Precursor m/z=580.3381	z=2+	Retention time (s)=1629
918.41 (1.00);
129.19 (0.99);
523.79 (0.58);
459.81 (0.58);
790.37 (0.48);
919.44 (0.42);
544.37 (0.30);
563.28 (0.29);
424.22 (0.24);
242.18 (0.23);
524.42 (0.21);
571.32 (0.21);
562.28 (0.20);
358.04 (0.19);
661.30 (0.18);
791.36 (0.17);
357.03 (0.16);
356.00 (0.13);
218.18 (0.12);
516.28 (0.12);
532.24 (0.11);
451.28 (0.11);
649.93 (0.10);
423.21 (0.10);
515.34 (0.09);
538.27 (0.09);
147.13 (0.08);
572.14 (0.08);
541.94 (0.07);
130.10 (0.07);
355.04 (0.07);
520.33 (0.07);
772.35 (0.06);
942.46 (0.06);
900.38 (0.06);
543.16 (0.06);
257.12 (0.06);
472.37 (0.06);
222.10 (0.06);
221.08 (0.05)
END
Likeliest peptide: IKKEESVQAK
Confidence: 0.99
Molecular formula: C50H90N14O17
Calculated monoisotopic mass: 1158.6608 Da
Error: +0.7 ppm
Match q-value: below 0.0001
Stretches of unproven order: S6-Q8
Ions assigned: y1 = 147.13; y2 = 218.18; y5 = 532.24; y6 = 661.30; y7 = 790.37; y8 = 918.41; y8++ = 459.81; y9++ = 523.79; b2 = 242.18; b8 = 942.46; y1-H2O = 129.19; y7-H2O = 772.35; y8-H2O = 900.38; prec-H2O++ = 571.32; y7 M+1 = 791.36; y8 M+1 = 919.44

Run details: The sample material stems from Mus musculus. The study asks how the piRNA-guided protein MIWI2 directs de novo DNA methylation of young transposable elements in male foetal germ cells. Anti-HA affinity purifications from foetal testes of mice carrying HA-tagged SPOCD1 were compared with the same purification from wild-type testes to find SPOCD1-associated proteins, with lysates treated with benzonase. Digestion was done with trypsin. Recorded with HCD fragmentation (instrument: Orbitrap Fusion Lumos). Low-resolution MS/MS; allow 0.5 m/z on fragment masses.